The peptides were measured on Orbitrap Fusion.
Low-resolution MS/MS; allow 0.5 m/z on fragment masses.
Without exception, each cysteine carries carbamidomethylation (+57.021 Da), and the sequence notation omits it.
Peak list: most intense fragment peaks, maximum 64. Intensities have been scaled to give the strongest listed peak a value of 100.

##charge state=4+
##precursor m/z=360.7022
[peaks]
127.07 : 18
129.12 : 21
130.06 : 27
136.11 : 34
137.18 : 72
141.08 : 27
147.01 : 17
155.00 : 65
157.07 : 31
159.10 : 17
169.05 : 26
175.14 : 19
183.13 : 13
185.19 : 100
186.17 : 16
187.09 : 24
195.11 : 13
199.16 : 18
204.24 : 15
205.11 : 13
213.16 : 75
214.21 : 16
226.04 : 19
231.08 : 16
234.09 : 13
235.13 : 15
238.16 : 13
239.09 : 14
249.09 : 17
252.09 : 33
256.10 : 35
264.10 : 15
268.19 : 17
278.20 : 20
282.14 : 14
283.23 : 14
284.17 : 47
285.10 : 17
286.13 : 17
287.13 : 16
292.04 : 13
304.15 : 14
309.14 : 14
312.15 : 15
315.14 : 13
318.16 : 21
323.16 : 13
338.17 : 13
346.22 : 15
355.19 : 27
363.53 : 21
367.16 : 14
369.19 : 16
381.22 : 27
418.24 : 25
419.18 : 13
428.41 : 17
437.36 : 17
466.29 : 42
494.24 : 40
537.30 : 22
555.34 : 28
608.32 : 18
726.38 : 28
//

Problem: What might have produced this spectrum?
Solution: VLAPGEFGNHR[+10.0083]PK[+8.0142], probability 99%

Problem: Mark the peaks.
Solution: y1-H2O = 137.18; y1 = 155.00; a2 = 185.19; b2-H2O = 195.11; b2 = 213.16; y2-NH3 = 235.13; y2 = 252.09; a3 = 256.10; b3 or b6++ = 284.17; b4 = 381.22; y3 = 418.24; y7++ = 437.36; y4-H2O = 537.30; y4 = 555.34; y6 = 726.38